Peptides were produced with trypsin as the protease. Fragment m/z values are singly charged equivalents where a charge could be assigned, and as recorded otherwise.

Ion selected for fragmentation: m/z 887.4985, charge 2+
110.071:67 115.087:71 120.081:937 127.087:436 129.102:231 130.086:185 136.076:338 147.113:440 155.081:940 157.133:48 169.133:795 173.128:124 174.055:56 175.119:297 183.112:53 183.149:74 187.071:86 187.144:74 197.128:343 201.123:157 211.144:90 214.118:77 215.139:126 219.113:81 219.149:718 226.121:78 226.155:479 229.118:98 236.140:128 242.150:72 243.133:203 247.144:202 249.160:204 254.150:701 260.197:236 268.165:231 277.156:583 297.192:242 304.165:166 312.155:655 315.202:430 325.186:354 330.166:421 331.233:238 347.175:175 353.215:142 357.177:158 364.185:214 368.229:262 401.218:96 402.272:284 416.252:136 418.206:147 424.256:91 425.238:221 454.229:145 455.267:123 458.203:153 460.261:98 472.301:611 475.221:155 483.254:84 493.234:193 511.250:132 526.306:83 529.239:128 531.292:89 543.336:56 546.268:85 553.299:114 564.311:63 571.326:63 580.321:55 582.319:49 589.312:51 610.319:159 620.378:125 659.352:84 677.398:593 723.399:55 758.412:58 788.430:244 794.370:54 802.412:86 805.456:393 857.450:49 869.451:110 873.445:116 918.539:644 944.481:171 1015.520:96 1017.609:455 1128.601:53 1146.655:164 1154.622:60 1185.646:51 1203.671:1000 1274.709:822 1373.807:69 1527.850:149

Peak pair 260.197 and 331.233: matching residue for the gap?
The gap comes to 71.036. The residue that fits is alanine (A), residue mass 71.037.

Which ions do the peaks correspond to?
147.113 (y1 +K), 260.197 (y2 +I), 331.233 (y3 +A), 402.272 (y4 +A), 620.378 (y6 +FA), 677.398 (y7 +G), 805.456 (y8 +Q), 918.539 (y9 +I), 1017.609 (y10 +V), 1146.655 (y11 +E), 1203.671 (y12 +G), 1274.709 (y13 +A), 1527.850 (y16 +GPV), 247.144 (b2 +FV), 304.165 (b3 +G), 401.218 (b4 +P), 571.326 (b6 +VA), 1154.622 (b12), 129.102 (y1-H2O), 130.086 (y1-NH3), 788.430 (y8-NH3), 219.149 (a2), 214.118 (int. AAA), 254.150 (int. VGP), 268.165 (int. PVA), 325.186 (int. GPVA), 357.177 (int. VAGE), 454.229 (int. PVAGE), 553.299 (int. PVAGEV), 120.081 (immonium F)

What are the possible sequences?
FVGPVAGEVIQGFAAAIK [very high, 99%]

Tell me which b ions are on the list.
b2, b3, b4, b6 and b12.

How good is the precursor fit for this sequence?
With a calculated m/z of 887.4985, the error comes to 0.0 ppm.

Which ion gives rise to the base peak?
Peak m/z 1203.671 -> y12: the last 12 residues (GEVIQGFAAAIK), charge 1+.